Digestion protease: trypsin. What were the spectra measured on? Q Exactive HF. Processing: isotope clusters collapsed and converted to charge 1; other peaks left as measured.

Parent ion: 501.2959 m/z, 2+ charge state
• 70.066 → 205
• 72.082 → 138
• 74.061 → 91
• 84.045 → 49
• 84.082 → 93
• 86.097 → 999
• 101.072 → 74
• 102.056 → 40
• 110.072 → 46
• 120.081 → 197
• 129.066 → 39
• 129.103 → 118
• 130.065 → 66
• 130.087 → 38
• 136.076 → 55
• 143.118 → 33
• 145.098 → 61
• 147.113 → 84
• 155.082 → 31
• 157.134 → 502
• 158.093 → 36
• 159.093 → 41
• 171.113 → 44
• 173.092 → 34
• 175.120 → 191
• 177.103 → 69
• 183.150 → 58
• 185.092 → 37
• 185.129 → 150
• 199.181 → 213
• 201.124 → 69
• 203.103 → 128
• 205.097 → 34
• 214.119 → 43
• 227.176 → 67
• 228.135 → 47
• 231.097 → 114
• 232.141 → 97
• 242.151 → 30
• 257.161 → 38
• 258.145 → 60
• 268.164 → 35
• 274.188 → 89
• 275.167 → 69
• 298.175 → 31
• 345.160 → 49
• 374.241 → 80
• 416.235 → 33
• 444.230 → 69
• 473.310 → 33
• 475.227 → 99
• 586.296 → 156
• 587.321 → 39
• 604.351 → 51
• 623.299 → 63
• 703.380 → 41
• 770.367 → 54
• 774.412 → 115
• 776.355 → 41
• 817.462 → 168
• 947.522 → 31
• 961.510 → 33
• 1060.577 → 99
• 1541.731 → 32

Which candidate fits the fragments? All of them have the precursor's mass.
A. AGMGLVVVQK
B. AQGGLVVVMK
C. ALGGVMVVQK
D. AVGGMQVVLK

C. b and y ions with a match: 5 for A, 1 for B, 7 for C and 4 for D.

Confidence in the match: 99%
Interpreted peaks: 147.113 is y1 | 374.241 is y3 | 473.310 is y4 | 604.351 is y5 | 817.462 is y8 | 185.129 is b2 | 242.151 is b3 | 129.103 is y1-H2O | 130.087 is y1-NH3 | 257.161 is y2-H2O | 258.145 is y2-NH3 | 587.321 is y5-NH3 | 157.134 is a2 | 143.118 is LG-CO internal | 171.113 is LG internal | 214.119 is GGV internal | 228.135 is VQ internal | 345.160 is GGVM internal | 72.082 is V immonium | 84.045 is Q-NH3 immonium | 84.082 is K-NH3 immonium | 86.097 is L/I immonium | 101.072 is Q immonium